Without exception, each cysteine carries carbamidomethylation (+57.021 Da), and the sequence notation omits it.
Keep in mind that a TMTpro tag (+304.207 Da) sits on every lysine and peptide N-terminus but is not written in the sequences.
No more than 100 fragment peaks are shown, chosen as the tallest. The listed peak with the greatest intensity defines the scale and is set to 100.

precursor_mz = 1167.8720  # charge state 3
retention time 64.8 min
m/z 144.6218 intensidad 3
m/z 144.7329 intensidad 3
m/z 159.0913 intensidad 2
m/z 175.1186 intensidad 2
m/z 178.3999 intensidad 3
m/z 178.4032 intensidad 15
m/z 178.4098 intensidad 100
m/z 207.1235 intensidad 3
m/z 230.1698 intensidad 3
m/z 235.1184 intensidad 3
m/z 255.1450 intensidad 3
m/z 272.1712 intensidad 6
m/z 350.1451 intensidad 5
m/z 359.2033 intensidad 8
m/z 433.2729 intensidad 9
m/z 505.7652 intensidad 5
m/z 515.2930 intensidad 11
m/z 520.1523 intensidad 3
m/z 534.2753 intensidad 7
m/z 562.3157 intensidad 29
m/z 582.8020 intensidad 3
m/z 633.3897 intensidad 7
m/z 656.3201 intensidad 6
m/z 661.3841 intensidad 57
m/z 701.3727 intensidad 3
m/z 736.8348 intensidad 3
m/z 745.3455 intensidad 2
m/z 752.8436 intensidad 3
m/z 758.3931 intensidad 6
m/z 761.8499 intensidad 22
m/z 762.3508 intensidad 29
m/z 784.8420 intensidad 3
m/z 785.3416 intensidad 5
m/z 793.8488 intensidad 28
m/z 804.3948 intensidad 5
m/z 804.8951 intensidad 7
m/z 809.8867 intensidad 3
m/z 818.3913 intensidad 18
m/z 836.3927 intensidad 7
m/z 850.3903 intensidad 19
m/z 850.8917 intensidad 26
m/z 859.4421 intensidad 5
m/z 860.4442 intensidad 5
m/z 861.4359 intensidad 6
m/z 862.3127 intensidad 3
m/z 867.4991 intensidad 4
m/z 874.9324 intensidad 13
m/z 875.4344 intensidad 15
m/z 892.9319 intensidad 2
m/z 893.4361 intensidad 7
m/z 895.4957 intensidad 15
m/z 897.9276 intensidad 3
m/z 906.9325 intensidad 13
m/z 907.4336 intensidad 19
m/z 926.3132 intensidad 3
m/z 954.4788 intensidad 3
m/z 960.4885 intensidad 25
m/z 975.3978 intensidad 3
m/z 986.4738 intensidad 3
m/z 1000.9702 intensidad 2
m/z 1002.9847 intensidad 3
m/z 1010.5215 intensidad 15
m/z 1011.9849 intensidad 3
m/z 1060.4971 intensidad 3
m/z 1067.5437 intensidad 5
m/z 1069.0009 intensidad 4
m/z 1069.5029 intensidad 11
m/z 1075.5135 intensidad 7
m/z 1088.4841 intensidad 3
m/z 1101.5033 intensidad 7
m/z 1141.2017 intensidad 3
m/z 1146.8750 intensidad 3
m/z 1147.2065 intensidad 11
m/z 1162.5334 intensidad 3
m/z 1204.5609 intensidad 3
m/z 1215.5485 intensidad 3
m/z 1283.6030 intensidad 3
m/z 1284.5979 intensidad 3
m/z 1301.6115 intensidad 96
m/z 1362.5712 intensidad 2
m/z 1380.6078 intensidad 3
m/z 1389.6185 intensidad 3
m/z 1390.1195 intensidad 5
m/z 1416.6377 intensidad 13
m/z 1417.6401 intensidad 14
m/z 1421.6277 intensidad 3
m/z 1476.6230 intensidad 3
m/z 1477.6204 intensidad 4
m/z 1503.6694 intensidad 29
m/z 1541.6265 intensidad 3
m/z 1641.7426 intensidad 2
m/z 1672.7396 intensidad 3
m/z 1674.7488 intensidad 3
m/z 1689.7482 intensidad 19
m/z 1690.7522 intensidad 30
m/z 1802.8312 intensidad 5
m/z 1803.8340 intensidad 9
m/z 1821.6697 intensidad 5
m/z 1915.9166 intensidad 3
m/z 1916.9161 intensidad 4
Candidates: {"QEVPHDGPM[Oxidation]CDLLWSDPEDTTGWGVSPR": "confident, 99%"}
Intensity explained: 61%
Cleavages seen: 24 of 27
Organism: Homo sapiens
Precursor neutral mass: 3500.594 Da
Stretches of unproven order: P4-H5, C10-D11, G24-V25
Peak annotations: 1301.61 -> y12, 661.38 -> b3, 1690.75 -> y15 isotope, 562.32 -> b2, 1503.67 -> y14, 793.85 -> b11^2+, 850.89 -> b12^2+ isotope, 960.49 -> y9, 850.39 -> b12^2+, 907.43 -> b13^2+ isotope, 1689.75 -> y15, 1010.52 -> b6, 895.50 -> b5, 1417.64 -> y13 isotope, 906.93 -> b13^2+, 1416.64 -> y13, 515.29 -> y5, 433.27 -> b1, 1803.83 -> y16 isotope, 359.20 -> y3, 633.39 -> a3, 1075.51 -> y10, 534.28 -> b7^2+, 272.17 -> y2, 758.39 -> y7, 656.32 -> b9^2+, 1802.83 -> y16, 860.44 -> y8 isotope, 785.34 -> b11-NH3^2+, 859.44 -> y8, 505.77 -> b6^2+, 1067.54 -> b7, 350.15 -> int. PHD, 1916.92 -> y17 isotope, 867.50 -> a5, 897.93 -> b13-H2O^2+, 207.12 -> int. PH-CO, 701.37 -> y6, 1284.60 -> y12-H2O isotope, 1915.92 -> y17, 235.12 -> int. PH, 1283.60 -> y12-H2O, 784.84 -> b11-H2O^2+, 255.15 -> y2-NH3, 1204.56 -> y11, 582.80 -> b8^2+, 520.15 -> int. PM[Oxidation]CD, 159.09 -> immonium W, 175.12 -> y1

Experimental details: In terms of species, the sample is from Homo sapiens. Sample conditions: strain: HCT116; material: cell lysate; extract: soluble fraction after 48-58 °C heat gradient; multiplexed treatments: water control, O-acetyl-ADP-ribose, ADP-ribose, nicotinamide, NAD, AMP (1 mM each). Digestion protease: trypsin. Recorded with HCD fragmentation (instrument: Orbitrap Fusion Lumos).